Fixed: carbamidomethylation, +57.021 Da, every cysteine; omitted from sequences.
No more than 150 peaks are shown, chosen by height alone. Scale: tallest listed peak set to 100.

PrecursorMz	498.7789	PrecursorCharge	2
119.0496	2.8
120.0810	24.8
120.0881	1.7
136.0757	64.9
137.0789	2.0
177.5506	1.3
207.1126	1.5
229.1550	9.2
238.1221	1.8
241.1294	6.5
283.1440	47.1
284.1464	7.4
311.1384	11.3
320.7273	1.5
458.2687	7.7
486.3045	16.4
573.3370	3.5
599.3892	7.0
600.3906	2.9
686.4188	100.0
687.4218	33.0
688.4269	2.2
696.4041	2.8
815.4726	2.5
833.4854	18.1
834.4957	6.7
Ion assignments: y2 229.1550 | y4 486.3045 | y5 599.3892 | y6 686.4188 | y7 833.4854 | b2 311.1384 | y7-H2O 815.4726 | a2 283.1440 | internal-SITR 458.2687 | Imm-F 120.0810 | Imm-Y 136.0757 | Imm-Y 13C 137.0789 | a2 13C 284.1464 | y5 13C 600.3906 | y6 13C 687.4218 | y6 13C2 688.4269 | y7 13C 834.4957
Rank 1: YFSITRPL (0.99)
Modified residues: none | Molecular formula: C48H73N11O12 | Calculated mass: 995.5440 Da | Precursor mass error: -0.8 ppm | Cleavages seen: 5 of 7 | Order taken from the database: T5-R6, P7-L8

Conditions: The sample is from Homo sapiens. Peptides were fragmented with HCD.